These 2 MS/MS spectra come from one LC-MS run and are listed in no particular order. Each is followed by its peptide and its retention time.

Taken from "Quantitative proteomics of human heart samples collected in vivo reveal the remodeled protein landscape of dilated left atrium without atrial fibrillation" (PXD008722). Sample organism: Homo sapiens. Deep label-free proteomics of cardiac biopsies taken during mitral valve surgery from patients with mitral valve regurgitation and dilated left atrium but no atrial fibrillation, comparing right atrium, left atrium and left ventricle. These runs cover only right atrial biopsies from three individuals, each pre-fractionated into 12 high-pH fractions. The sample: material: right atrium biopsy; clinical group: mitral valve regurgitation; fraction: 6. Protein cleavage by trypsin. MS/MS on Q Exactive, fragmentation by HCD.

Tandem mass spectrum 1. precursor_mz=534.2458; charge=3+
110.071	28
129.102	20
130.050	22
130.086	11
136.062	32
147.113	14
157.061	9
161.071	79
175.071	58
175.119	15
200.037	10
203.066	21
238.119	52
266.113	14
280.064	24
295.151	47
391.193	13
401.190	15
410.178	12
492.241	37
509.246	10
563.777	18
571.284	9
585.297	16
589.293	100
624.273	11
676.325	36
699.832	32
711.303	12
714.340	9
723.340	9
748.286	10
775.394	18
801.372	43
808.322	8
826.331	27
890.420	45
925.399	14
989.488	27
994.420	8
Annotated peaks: 175.119 is y1 +R, 391.193 is y3 +SQ[+0.9840], 492.241 is y4 +T, 589.293 is y5 +P, 295.151 is y5(2+), 676.325 is y6 +S, 775.394 is y7 +V, 890.420 is y8 +D, 989.488 is y9 +V, 563.777 is y10(2+) +H, 699.832 is y13(2+) +SGQ, 203.066 is b2 +DS, 711.303 is b7, 826.331 is b8 +D, 925.399 is b9 +V, 571.284 is y5-18, 808.322 is b8-18, 994.420 is b10-18, 175.071 is a2, 410.178 is SGQH internal, 110.071 is H immonium
Matches: {"DSSGQHVDVSPTSQ[+0.9840]R": 0.98}
Elution time: 14.7 minutes

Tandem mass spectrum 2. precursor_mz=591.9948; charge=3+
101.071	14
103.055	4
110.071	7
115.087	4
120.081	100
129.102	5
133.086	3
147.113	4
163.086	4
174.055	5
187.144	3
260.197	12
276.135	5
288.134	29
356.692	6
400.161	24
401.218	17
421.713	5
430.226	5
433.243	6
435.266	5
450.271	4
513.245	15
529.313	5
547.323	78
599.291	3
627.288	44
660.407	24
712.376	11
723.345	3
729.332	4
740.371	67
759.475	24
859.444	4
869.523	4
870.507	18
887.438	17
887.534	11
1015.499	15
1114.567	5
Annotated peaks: 147.113 is y1 +K, 260.197 is y2 +L, 450.271 is y3 +W[+3.9949], 547.323 is y4 +P, 660.407 is y5 +L, 759.475 is y6 +V, 887.534 is y7 +Q, 400.161 is b3 +DFH, 513.245 is b4 +I, 627.288 is b5 +N, 740.371 is b6 +L, 887.438 is b7 +F, 1015.499 is b8 +Q, 1114.567 is b9 +V, 129.102 is y1-18, 433.243 is y3-17, 529.313 is y4-18, 870.507 is y7-17, 723.345 is b6-17, 599.291 is a5, 712.376 is a6, 859.444 is a7, 276.135 is FQ internal, 288.134 is PW[+3.9949] internal, 401.218 is LPW[+3.9949] internal, 101.071 is Q immonium, 110.071 is H immonium, 120.081 is F immonium
Matches: {"DFHINLFQVLPW[+3.9949]LK": 0.90}
Elution time: 57.9 minutes